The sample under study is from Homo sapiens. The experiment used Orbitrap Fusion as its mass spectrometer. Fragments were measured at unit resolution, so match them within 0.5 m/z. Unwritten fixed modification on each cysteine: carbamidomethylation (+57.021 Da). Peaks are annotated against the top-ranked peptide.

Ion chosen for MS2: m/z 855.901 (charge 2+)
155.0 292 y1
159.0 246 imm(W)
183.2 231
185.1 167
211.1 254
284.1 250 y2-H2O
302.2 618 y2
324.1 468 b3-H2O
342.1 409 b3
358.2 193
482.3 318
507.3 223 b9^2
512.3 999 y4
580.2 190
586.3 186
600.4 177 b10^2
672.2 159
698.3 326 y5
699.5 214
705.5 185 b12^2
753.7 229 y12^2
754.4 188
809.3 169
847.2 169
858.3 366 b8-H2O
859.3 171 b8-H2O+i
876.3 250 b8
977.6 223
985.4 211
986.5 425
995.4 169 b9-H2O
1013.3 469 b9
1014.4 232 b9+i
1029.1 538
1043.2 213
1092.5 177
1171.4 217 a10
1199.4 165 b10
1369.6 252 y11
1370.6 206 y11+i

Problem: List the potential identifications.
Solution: GFHCESSAHWPIFK[Label:13C(6)15N(2)]
Assignment confidence: 0.99